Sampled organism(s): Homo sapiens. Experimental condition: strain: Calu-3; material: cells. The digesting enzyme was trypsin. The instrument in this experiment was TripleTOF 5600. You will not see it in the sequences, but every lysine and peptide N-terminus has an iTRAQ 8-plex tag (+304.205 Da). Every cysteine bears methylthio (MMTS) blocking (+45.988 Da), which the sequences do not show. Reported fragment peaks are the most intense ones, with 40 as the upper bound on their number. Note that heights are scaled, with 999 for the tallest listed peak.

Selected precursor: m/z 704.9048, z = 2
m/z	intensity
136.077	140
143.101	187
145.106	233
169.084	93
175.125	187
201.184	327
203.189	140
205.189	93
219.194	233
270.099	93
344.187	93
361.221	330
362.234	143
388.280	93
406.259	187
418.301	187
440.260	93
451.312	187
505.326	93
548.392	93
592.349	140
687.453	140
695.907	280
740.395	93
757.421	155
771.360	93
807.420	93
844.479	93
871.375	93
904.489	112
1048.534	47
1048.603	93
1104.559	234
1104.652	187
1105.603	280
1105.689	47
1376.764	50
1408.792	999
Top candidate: TVFPLADVSR [0.90]
Elemental formula: C57[13C]7H105N16[15N]O18
Monoisotopic mass: 1407.8029 Da
Precursor mass error: -5.5 ppm
Intensity explained: 22%
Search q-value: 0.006
Residues the ladder does not order: P4-D7, V8-R10
What each peak is:
- y3-NH3, 344.187
- y3, 361.221
- b1, 406.259
- b2, 505.326
- prec-H2O^2+, 695.907
- y7-NH3, 740.395
- y7, 757.421
- y8, 904.489
- b7, 1048.603